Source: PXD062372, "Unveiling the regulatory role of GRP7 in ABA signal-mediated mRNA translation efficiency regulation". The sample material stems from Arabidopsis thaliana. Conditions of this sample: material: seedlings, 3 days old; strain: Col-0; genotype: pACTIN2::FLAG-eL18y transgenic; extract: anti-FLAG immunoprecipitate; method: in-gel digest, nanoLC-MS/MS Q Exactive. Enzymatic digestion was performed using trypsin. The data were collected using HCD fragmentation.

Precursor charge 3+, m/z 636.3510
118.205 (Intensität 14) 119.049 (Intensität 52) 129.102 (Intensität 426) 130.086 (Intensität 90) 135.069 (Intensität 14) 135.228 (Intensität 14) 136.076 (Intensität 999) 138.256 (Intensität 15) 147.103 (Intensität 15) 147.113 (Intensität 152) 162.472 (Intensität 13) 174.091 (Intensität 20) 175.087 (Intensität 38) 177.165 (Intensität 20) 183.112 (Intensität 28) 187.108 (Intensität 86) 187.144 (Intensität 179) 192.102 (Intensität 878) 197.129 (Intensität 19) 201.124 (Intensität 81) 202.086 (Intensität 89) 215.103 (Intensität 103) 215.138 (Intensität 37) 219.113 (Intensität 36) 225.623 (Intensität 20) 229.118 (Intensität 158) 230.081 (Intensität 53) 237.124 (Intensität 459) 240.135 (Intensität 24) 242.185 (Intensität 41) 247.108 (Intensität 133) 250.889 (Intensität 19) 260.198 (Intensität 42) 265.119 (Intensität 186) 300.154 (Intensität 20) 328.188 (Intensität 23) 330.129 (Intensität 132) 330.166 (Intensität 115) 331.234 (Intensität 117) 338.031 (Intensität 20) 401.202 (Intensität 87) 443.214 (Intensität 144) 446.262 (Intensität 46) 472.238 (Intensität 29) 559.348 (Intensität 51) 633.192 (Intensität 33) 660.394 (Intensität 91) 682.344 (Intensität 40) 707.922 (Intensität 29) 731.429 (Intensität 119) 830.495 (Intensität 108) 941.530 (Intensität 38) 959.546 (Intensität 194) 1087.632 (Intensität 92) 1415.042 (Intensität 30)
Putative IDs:
  YTLDVDLKEVATLDALK [confident]
Modifications: none; Formula: C86H143N19O29; Calculated monoisotopic mass: 1906.0299 Da; Precursor error: +0.7 ppm; Matched intensity: 75%; Bonds covered: 12 of 16; Source protein: Large ribosomal subunit protein eL27y (RPL27B, Q8LCL3); Location: 85-101; Taxon: Arabidopsis thaliana; Measured neutral mass: 1906.031 Da
Marked peaks:
118.205 (Intensität 14)[unassigned] 119.049 (Intensität 52)[unassigned] 129.102 (Intensität 426)[y1-H2O] 130.086 (Intensität 90)[y1-NH3] 135.069 (Intensität 14)[unassigned] 135.228 (Intensität 14)[unassigned] 136.076 (Intensität 999)[immonium Y] 138.256 (Intensität 15)[unassigned] 147.103 (Intensität 15)[unassigned] 147.113 (Intensität 152)[y1] 162.472 (Intensität 13)[unassigned] 174.091 (Intensität 20)[unassigned] 175.087 (Intensität 38)[unassigned] 177.165 (Intensität 20)[unassigned] 183.112 (Intensität 28)[unassigned] 187.108 (Intensität 86)[DV-CO internal] 187.144 (Intensität 179)[TL-CO internal] 192.102 (Intensität 878)[unassigned] 197.129 (Intensität 19)[TL-H2O internal] 201.124 (Intensität 81)[LD-CO internal] 202.086 (Intensität 89)[unassigned] 215.103 (Intensität 103)[DV internal] 215.138 (Intensität 37)[TL internal] 219.113 (Intensität 36)[unassigned] 225.623 (Intensität 20)[unassigned] 229.118 (Intensität 158)[LD internal] 230.081 (Intensität 53)[unassigned] 237.124 (Intensität 459)[a2] 240.135 (Intensität 24)[unassigned] 242.185 (Intensität 41)[y2-H2O] 247.108 (Intensität 133)[b2-H2O] 250.889 (Intensität 19)[unassigned] 260.198 (Intensität 42)[y2] 265.119 (Intensität 186)[b2] 300.154 (Intensität 20)[EVA internal] 328.188 (Intensität 23)[LDV internal] 330.129 (Intensität 132)[DVD internal] 330.166 (Intensität 115)[TLD internal] 331.234 (Intensität 117)[y3] 338.031 (Intensität 20)[unassigned] 401.202 (Intensität 87)[EVAT internal] 443.214 (Intensität 144)[LDVD internal] 446.262 (Intensität 46)[y4] 472.238 (Intensität 29)[unassigned] 559.348 (Intensität 51)[y5] 633.192 (Intensität 33)[unassigned] 660.394 (Intensität 91)[y6] 682.344 (Intensität 40)[unassigned] 707.922 (Intensität 29)[y13^2+] 731.429 (Intensität 119)[y7] 830.495 (Intensität 108)[y8] 941.530 (Intensität 38)[y9-H2O] 959.546 (Intensität 194)[y9] 1087.632 (Intensität 92)[y10] 1415.042 (Intensität 30)[unassigned]